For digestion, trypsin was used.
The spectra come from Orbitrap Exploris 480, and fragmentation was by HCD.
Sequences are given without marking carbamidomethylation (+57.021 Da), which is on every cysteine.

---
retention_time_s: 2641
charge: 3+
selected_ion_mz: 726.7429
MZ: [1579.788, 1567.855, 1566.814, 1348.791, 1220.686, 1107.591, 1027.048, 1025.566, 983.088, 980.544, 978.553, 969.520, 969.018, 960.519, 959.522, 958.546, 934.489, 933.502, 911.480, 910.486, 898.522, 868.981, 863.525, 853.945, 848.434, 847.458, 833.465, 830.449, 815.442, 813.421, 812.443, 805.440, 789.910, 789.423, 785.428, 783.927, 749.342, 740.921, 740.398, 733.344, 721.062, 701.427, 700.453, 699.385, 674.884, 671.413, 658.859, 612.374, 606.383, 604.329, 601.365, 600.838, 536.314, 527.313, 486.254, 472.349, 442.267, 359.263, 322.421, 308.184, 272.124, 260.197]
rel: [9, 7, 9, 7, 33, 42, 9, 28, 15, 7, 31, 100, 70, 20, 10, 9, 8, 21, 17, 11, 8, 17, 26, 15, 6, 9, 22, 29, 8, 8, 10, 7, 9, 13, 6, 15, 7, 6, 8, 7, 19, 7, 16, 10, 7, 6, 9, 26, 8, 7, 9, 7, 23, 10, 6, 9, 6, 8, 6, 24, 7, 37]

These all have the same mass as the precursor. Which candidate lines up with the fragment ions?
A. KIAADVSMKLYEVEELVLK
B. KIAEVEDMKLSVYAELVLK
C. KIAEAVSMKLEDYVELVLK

C.

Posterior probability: 0.99
Peak labels: 260.197 [y2]; 272.124 [int. AEA]; 359.263 [y3]; 442.267 [b4]; 472.349 [y4]; 486.254 [int. KLED]; 527.313 [b10-H2O(2+)]; 536.314 [b10(2+)]; 600.838 [b11(2+)]; 612.374 [b6]; 674.884 [y11(2+)]; 700.453 [y6]; 721.062 [parent-NH3(3+)]; 740.398 [y12(2+)]; 783.927 [y13(2+)]; 789.423 [b14(2+)]; 812.443 [b8-H2O]; 813.421 [b8-NH3]; 830.449 [b8]; 833.465 [y14(2+)]; 853.945 [b15(2+)]; 863.525 [y7]; 868.981 [y15(2+)]; 910.486 [b16(2+)]; 933.502 [y16(2+)]; 958.546 [b9]; 960.519 [y17-NH3(2+)]; 969.018 [y17(2+)]; 969.520 [y17(2+) 13C]; 978.553 [y8]; 1025.566 [y18(2+)]; 1107.591 [y9]; 1220.686 [y10]; 1348.791 [y11]; 1566.814 [y13]